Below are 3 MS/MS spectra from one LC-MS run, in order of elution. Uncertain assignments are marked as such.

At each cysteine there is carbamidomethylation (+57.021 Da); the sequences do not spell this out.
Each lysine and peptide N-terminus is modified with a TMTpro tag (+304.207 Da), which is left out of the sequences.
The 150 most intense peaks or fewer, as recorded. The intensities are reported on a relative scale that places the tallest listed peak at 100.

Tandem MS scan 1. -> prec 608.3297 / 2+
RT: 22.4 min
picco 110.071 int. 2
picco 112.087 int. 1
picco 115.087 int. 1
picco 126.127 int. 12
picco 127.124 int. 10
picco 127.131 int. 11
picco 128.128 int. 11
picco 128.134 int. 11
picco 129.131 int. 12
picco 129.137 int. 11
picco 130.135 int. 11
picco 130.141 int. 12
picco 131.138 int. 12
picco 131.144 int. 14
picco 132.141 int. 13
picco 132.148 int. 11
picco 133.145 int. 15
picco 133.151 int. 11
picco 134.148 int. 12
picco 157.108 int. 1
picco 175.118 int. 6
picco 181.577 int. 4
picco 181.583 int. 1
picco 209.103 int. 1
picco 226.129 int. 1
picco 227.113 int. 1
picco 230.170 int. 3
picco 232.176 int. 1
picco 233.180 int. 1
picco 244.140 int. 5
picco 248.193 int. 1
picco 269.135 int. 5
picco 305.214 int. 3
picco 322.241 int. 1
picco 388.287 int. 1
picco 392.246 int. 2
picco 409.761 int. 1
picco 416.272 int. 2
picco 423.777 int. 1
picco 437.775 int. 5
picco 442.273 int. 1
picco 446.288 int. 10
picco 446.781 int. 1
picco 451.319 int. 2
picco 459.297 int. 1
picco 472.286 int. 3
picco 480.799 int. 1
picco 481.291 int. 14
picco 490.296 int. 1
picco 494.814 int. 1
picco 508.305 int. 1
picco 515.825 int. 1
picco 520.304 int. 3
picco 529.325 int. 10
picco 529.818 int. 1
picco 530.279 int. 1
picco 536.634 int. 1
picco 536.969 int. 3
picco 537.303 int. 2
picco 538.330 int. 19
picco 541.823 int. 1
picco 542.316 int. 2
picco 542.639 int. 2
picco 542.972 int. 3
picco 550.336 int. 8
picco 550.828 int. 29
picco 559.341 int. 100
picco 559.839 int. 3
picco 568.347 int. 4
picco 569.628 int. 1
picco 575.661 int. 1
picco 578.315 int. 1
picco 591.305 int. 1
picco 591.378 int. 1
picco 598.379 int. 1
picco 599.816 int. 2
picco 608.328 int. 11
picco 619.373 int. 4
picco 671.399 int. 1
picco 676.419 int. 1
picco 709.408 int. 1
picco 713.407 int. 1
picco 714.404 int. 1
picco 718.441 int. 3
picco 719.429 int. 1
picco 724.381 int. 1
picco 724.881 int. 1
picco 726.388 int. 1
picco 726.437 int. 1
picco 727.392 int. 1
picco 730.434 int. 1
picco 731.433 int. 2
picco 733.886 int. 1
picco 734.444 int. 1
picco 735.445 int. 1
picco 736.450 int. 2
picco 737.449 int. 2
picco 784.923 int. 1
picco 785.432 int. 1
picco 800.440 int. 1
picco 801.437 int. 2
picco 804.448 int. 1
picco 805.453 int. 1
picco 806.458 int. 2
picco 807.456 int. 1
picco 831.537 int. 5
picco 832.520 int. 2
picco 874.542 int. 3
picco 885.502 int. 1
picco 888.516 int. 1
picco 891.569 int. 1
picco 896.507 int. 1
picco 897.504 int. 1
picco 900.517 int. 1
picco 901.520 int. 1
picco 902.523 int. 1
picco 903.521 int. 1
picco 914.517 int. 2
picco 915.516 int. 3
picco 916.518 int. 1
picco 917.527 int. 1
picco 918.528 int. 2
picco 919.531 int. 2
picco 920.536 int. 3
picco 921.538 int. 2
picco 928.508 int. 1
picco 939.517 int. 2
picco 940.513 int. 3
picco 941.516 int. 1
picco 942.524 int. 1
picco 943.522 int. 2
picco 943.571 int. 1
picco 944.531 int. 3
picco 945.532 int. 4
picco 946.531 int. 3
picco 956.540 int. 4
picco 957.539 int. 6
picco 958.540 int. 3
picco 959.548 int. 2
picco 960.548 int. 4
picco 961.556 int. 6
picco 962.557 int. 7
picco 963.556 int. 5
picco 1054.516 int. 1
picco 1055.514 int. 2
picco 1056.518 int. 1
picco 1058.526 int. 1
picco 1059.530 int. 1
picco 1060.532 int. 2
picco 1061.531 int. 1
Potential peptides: {"SQVVRS[Phospho]R": "confident, 99%"}
Theoretical neutral mass: 1214.6457 Da | Precursor mass error: -0.7 ppm | Stretches of unproven order: none
Fragment matches:
175.118: y1
392.246: b1
520.304: b2
619.373: b3
718.441: b4
874.542: b5
437.775: b5^2
157.108: y1-18
244.140: y2-98
598.379: y5-98
726.437: y6-98
943.571: b6-98
472.286: b6-98^2
591.378: a3
559.341: prec-98^2
599.816: prec-17^2
608.328: prec^2
112.087: imm R-17
305.214: intact tag
126.127: reporter ion
127.124: reporter ion
127.131: reporter ion
128.128: reporter ion
128.134: reporter ion
129.131: reporter ion
129.137: reporter ion
130.135: reporter ion
130.141: reporter ion
131.138: reporter ion
131.144: reporter ion
132.141: reporter ion
132.148: reporter ion
133.145: reporter ion
133.151: reporter ion
134.148: reporter ion
559.839: prec-98^2 M+1

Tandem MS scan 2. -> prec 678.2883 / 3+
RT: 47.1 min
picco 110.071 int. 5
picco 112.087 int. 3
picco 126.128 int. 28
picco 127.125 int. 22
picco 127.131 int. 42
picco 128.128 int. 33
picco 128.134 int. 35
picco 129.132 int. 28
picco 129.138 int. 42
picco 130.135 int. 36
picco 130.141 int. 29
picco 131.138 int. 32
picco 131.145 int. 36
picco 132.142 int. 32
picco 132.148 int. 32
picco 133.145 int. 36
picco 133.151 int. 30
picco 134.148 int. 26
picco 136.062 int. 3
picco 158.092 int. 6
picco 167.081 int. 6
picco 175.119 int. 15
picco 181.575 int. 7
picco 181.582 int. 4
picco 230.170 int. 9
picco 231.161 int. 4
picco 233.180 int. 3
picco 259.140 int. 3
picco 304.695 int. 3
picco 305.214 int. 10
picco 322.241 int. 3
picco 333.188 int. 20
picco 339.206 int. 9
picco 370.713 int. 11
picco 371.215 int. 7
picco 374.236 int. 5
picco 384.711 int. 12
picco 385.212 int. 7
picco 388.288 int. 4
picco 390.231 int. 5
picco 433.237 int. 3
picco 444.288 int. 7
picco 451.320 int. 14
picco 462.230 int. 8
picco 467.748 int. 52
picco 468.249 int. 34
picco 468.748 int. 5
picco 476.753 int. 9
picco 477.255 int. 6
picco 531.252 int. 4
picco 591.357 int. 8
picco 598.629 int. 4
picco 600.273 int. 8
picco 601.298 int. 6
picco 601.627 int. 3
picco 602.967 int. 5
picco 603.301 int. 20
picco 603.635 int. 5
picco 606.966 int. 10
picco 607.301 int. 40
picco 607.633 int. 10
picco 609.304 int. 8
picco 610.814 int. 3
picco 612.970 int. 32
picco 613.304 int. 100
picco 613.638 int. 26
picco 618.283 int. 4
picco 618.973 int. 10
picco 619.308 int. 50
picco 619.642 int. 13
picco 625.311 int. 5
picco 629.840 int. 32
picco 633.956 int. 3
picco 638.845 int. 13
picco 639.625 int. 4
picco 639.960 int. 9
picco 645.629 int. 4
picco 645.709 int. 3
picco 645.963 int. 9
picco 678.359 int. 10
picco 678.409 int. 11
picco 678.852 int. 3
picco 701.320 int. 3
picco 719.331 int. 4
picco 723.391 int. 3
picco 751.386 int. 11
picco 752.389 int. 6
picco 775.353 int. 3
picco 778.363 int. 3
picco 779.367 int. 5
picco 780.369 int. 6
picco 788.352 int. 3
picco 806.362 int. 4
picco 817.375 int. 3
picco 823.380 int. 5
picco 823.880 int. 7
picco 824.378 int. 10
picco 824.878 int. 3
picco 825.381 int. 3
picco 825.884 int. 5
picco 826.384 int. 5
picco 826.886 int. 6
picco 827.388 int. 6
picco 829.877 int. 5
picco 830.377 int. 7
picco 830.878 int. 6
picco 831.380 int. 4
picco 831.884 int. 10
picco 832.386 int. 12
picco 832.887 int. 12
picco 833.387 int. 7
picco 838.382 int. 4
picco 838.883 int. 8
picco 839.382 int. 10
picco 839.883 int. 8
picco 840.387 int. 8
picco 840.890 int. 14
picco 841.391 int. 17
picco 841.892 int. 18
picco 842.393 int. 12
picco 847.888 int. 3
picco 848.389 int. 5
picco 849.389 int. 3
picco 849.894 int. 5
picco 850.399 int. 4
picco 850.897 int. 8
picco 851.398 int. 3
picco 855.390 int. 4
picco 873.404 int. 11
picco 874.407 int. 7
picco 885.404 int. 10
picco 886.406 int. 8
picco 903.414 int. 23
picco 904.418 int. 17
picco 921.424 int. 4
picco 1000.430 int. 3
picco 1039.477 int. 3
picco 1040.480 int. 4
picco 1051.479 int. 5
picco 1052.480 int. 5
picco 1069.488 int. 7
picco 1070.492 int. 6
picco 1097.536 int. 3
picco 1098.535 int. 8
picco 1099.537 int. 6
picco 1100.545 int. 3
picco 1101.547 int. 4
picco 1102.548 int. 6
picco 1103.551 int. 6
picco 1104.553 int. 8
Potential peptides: {"RFCPS[Phospho]PSTSS[Phospho]EGTR": "likely, 65%", "RFCPS[Phospho]PSTS[Phospho]SEGTR": "unlikely, 25%", "RFCPS[Phospho]PST[Phospho]SSEGTR": "unlikely, 5%"}
The doubt is over which residue is modified.
Fragment matches for the first candidate:
175.119: y1
333.188: y3
462.230: y4
231.161: b1^2
304.695: b2^2
384.711: b3^2
433.237: b4^2
158.092: y1-17
259.140: y2-17
531.252: y5-98
618.283: y6-98
719.331: y7-98
806.362: y8-98
903.414: y9-98
591.357: b2-17
751.386: b3-17
467.748: b5-98^2
645.629: prec-98^3
112.087: imm R-17
305.214: intact tag
126.128: reporter ion
127.125: reporter ion
127.131: reporter ion
128.128: reporter ion
128.134: reporter ion
129.132: reporter ion
129.138: reporter ion
130.135: reporter ion
130.141: reporter ion
131.138: reporter ion
131.145: reporter ion
132.142: reporter ion
132.148: reporter ion
133.145: reporter ion
133.151: reporter ion
134.148: reporter ion
385.212: b3^2 M+1
468.249: b5-98^2 M+1
468.748: b5-98^2 M+2
752.389: b3-17 M+1
904.418: y9-98 M+1

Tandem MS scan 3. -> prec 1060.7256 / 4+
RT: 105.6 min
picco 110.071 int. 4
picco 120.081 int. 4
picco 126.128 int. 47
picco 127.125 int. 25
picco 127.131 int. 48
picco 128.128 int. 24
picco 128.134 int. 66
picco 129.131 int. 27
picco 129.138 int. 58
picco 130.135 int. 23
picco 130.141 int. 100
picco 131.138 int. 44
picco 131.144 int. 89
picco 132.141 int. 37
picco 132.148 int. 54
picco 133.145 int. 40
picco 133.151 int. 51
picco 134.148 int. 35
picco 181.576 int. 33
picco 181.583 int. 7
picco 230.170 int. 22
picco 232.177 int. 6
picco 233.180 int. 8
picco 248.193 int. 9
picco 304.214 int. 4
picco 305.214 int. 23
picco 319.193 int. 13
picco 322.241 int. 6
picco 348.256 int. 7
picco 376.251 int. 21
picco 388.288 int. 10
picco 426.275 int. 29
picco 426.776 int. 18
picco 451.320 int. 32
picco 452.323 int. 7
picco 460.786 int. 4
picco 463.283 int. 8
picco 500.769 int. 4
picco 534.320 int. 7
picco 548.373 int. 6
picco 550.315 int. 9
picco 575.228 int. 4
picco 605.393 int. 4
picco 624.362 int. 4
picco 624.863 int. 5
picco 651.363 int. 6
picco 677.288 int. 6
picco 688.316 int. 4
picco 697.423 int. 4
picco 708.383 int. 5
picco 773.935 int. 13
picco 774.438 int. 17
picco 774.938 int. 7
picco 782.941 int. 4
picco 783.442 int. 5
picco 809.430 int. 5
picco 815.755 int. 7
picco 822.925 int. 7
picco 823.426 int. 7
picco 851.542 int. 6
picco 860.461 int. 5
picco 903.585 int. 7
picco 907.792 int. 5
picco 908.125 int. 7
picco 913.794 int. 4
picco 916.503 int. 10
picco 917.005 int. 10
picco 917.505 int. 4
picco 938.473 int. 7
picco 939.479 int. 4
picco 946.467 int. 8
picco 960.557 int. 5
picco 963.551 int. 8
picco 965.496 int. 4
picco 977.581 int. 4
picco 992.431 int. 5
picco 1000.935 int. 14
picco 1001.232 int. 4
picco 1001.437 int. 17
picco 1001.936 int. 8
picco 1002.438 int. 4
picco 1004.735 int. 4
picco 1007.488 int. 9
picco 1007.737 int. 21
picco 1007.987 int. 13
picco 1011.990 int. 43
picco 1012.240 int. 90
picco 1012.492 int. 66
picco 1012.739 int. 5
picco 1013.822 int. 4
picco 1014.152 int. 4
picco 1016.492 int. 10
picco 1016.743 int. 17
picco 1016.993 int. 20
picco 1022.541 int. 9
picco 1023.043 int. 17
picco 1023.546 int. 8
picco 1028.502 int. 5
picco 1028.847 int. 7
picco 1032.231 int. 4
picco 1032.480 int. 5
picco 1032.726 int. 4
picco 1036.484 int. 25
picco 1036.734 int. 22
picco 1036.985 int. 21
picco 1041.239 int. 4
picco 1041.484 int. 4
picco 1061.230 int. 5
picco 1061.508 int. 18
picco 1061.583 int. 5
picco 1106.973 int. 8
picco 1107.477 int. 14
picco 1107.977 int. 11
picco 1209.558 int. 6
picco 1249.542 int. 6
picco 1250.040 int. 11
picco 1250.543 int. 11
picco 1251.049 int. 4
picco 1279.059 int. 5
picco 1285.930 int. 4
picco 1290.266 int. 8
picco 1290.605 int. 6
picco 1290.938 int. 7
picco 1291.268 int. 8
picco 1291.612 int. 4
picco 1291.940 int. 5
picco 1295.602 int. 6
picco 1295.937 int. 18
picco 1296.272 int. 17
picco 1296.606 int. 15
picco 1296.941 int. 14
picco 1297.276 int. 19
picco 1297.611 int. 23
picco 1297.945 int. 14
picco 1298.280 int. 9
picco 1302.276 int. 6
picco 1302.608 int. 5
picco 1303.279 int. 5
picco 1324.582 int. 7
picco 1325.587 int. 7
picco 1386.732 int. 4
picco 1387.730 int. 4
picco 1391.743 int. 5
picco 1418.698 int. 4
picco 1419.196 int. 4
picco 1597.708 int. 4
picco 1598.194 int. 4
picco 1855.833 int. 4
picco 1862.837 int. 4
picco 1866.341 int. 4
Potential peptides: {"ASSTGTES[Phospho]SDDFEERDPDLGDGIENGVGS[Phospho]PFRK": "likely, 65%", "ASSTGTESS[Phospho]DDFEERDPDLGDGIENGVGS[Phospho]PFRK": "unlikely, 35%"}
The doubt is over which residue is modified.
Fragment matches for the first candidate:
451.320: y1
304.214: y2^2
851.542: y4
426.275: y4^2
822.925: y12^2
965.496: y15^2
376.251: b1
463.283: b2
550.315: b3
651.363: b4
708.383: b5
809.430: b6
938.473: b7
460.786: y5-98^2
500.769: y5-18^2
977.581: y6-98
624.362: y9-98^2
773.935: y12-98^2
916.503: y15-98^2
1022.541: y17-98^2
1007.488: b8-98
1209.558: b10-98
1324.582: b11-98
1000.935: b16-98^2
1106.973: b18-98^2
1249.542: b21-98^2
348.256: a1
120.081: imm F
305.214: intact tag
126.128: reporter ion
127.125: reporter ion
127.131: reporter ion
128.128: reporter ion
128.134: reporter ion
129.131: reporter ion
129.138: reporter ion
130.135: reporter ion
130.141: reporter ion
131.138: reporter ion
131.144: reporter ion
132.141: reporter ion
132.148: reporter ion
133.145: reporter ion
133.151: reporter ion
134.148: reporter ion
426.776: y4^2 M+1
452.323: y1 M+1
624.863: y9-98^2 M+1
774.438: y12-98^2 M+1
774.938: y12-98^2 M+2
823.426: y12^2 M+1
917.005: y15-98^2 M+1
917.505: y15-98^2 M+2
939.479: b7 M+1
1001.437: b16-98^2 M+1
1001.936: b16-98^2 M+2
1002.438: b16-98^2 M+3
1023.043: y17-98^2 M+1
1023.546: y17-98^2 M+2
1107.477: b18-98^2 M+1
1107.977: b18-98^2 M+2
1250.040: b21-98^2 M+1
1250.543: b21-98^2 M+2
1251.049: b21-98^2 M+3
1325.587: b11-98 M+1

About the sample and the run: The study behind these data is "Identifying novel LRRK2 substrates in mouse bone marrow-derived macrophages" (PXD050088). Sample origin: Mus musculus. Cells lysed in urea buffer, reduced, alkylated, digested with LysC and trypsin, TMTpro 16-plex labelled and pooled. Phosphopeptides enriched by sequential metal oxide affinity chromatography (SMOAC), basic reversed-phase fractionated, analysed on an Orbitrap Eclipse with HCD MS2 or SPS MS3. Proteins were proteolysed with trypsin. Run on Orbitrap Eclipse, fragmented with HCD.